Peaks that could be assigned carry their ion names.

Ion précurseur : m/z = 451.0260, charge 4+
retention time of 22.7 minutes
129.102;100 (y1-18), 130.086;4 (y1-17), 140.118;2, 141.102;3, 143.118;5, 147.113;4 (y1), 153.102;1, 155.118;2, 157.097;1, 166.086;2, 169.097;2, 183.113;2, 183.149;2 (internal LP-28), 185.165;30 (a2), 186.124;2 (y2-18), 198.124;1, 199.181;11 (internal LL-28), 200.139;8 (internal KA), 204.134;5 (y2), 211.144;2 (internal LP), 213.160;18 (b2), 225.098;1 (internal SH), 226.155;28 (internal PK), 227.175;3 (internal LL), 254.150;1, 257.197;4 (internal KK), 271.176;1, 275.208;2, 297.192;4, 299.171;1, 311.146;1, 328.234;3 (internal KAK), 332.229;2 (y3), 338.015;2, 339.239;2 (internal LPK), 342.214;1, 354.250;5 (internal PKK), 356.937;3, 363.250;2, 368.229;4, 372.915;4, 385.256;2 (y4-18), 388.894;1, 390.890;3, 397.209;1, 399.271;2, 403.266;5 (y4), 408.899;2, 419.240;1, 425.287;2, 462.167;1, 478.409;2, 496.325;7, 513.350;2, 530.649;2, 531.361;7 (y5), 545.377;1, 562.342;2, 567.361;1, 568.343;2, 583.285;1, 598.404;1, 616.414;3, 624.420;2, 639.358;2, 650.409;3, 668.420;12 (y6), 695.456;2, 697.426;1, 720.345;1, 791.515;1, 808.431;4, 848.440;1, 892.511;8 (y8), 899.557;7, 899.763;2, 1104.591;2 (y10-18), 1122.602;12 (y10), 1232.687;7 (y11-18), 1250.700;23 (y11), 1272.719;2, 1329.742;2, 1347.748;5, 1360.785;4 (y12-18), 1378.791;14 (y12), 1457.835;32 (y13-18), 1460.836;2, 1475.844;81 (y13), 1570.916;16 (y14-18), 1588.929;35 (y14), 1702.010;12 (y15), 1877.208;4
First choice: VLLPKKTESHHKAKGK - near certain, 99%
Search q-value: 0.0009
Observed mass: 1800.075 Da
Stretches of unproven order: T7-E8, S9-H10

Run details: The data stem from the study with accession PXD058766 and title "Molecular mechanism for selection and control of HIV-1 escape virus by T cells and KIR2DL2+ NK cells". The study's record names Homo sapiens and Human immunodeficiency virus 1. Experimental condition: strain: CD4.221-C*12:02; material: B lymphoblastoid cells; treatment: HIV-1 NL4-3 PolV472A infection; genotype: virus Pol V472A mutant; time: 3 days post infection; extract: HLA class I peptides (W6/32 immunoprecipitation); fraction: even fraction pool. These are peptides measured without any protease digest. These spectra were measured on Q Exactive HF.